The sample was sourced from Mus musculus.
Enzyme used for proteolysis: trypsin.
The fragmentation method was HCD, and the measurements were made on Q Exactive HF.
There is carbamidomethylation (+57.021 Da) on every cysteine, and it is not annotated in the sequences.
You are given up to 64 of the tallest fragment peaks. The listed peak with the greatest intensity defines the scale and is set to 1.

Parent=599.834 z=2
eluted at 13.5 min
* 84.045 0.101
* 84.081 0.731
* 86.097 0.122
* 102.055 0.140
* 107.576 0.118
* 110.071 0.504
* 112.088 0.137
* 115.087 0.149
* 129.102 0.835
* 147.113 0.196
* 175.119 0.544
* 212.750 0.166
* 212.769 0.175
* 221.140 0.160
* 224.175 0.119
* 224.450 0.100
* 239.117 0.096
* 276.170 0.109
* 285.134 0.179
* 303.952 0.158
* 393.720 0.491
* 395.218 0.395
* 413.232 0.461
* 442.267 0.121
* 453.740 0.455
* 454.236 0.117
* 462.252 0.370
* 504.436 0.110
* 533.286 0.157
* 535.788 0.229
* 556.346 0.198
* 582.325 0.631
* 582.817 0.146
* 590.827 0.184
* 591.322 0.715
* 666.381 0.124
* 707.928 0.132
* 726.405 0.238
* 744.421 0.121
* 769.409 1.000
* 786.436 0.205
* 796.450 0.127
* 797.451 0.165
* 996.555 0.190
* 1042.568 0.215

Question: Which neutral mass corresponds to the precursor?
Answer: In daltons, 1197.653, from (m/z − 1.00728) × 2.

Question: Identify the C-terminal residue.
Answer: That is arginine (R).

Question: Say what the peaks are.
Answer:
ion	m/z
y1	175.119
y4	533.286
y6	786.436
y6^2	393.720
y7^2	462.252
y8^2	535.788
b2	276.170
b3	413.232
b5	666.381
y6-NH3	769.409
y7-NH3^2	453.740
b3-H2O	395.218
precursor-H2O^2	590.827
precursor-NH3^2	591.322
FH internal	285.134
immonium K-NH3	84.081
immonium H	110.071
immonium R-NH3	112.088

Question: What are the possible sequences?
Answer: KFHPRPNFR, probability 99%

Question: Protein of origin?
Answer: Filamin-C (Flnc, Q8VHX6), residues 86 to 94.